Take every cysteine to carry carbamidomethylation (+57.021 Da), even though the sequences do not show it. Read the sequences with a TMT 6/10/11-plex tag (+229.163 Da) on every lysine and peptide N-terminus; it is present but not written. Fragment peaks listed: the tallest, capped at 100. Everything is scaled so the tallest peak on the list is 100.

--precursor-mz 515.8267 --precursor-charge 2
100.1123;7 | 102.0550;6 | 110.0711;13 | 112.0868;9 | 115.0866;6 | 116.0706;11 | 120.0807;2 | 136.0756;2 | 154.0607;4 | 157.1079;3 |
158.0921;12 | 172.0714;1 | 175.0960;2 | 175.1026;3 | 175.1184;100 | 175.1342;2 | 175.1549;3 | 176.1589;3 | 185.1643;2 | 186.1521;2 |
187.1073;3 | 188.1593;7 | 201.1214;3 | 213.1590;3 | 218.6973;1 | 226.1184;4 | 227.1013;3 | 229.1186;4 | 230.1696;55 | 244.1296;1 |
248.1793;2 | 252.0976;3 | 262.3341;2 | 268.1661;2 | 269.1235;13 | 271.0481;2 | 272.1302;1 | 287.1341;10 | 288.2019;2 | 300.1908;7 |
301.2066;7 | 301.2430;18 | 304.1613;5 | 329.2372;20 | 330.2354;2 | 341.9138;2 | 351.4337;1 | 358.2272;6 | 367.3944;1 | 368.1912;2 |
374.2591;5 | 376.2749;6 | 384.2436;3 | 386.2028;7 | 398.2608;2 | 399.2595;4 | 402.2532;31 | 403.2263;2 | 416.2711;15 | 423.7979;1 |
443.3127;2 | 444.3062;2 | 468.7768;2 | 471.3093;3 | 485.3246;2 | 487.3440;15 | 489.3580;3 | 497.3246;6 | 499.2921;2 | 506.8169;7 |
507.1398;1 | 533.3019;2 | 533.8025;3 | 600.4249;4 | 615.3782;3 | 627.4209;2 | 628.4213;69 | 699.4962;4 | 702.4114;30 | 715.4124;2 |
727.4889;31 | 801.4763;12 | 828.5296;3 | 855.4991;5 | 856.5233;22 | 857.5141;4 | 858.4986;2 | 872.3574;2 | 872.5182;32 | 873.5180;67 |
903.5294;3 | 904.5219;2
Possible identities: {"VSVLVER": "90%"}
Elemental formula: C43[13C]4H84N11[15N]O13 | Calculated monoisotopic mass: 1029.6385 Da | Precursor error: +0.3 ppm | Explained intensity: 60% | Bonds covered: 5 of 6 | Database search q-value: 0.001 | Protein: Wiskott-Aldrich syndrome protein family member (WASF2, H9L0D7) | Position in protein: 65-71 | Protein's organism: Gallus gallus | Measured neutral mass: 1029.639 Da
Marked peaks:
  102.0550 E immonium
  112.0868 R-NH3 immonium
  157.1079 y1-H2O
  158.0921 y1-NH3
  175.1184 y1
  185.1643 int. VL-CO
  187.1073 int. SV
  201.1214 int. VE-CO
  213.1590 int. VL
  229.1186 int. VE
  230.1696 cleaved tag
  287.1341 y2-NH3
  300.1908 int. SVL
  301.2430 a1
  304.1613 y2
  329.2372 b1
  386.2028 y3-NH3
  398.2608 b2-H2O
  399.2595 int. SVLV
  403.2263 y3
  416.2711 b2
  487.3440 a3
  497.3246 b3-H2O
  499.2921 y4-NH3
  506.8169 p-H2O(2+)
  600.4249 a4
  615.3782 y5
  628.4213 b4
  699.4962 a5
  702.4114 y6
  727.4889 b5
  856.5233 b6

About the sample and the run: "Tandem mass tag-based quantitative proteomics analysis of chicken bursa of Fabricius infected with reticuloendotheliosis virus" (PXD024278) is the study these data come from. The sample was prepared from Gallus gallus. Recorded for this sample: strain: specific-pathogen-free chicken; material: bursa of Fabricius; fraction: 5. The digesting enzyme was trypsin. Mass spectrometer: Q Exactive Plus. Fragmentation method: HCD.